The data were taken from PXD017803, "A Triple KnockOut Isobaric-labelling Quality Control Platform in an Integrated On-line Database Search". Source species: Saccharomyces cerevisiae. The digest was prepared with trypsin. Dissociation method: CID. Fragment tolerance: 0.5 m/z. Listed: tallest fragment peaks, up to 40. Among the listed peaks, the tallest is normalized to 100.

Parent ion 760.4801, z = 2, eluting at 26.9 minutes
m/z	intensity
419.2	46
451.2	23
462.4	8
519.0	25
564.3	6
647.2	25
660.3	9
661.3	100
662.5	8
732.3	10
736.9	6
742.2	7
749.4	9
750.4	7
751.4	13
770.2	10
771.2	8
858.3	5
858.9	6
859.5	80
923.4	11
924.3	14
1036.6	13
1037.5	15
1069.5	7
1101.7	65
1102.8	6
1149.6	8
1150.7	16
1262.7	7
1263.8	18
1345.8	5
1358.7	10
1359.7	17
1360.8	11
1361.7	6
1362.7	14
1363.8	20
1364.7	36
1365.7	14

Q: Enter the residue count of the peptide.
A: Length: 8 residues.

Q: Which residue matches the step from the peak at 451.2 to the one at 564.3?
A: Spacing 113.1 -> leucine or isoleucine (L/I), residue mass 113.1.

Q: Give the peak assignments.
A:
y1 +K[+304.2054]: 451.2
y2 +L: 564.3
y3 +P: 661.3
y7: 1101.7
b1 +[+304.2054]-N: 419.2
b3 +PM: 647.2
b5 +IV: 859.5
b7 +PL: 1069.5
b4-H2O: 742.2
a4: 732.3
precursor-H2O^2+: 751.4
y3 isotope: 662.5
y7 isotope: 1102.8

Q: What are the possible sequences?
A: [+304.2054]-NPMIVPLK[+304.2054] [0.98]